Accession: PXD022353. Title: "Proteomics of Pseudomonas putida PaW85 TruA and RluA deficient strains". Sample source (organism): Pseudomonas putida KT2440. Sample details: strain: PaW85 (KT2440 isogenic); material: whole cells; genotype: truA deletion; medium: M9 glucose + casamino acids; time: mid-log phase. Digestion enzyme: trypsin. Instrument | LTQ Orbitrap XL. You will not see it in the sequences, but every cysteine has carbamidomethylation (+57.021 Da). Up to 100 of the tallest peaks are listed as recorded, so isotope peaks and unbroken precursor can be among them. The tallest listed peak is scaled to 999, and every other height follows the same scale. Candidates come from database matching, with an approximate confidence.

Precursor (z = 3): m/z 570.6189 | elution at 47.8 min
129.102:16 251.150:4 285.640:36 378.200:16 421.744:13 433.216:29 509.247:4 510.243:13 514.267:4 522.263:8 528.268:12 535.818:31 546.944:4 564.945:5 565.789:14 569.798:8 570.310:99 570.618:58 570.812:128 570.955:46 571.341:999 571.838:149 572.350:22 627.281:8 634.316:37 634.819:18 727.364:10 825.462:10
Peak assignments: {"433.22": "y5", "285.64": "y6^2+ +H", "378.20": "y8^2+ +KG", "509.25": "y10^2+ +FD", "565.79": "y11^2+ +L", "634.32": "y12^2+ +H", "727.36": "y14^2+ +SV", "546.94": "y16^3+ +GQ", "564.95": "prec-NH3^3+", "570.62": "prec^3+", "251.15": "int(HL)", "570.96": "prec^3+ M+1", "634.82": "y12^2+ M+1"}
Likeliest peptide: AGQSVHLFDKGHGSGGR, fairly high, 90%
Modified residues: none | Molecular formula: C72H112N26O23 | Precursor mass error: -2.6 ppm | Matched intensity: 16% | Bond coverage: 8 of 16 | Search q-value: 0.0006 | From protein: Renalase (PP_0742, Q88PV6) | Position in protein: 24-40 | Protein's organism: Pseudomonas putida | Stretches of unproven order: G2-Q3, S4-V5, F8-D9, K10-G11, G13-R17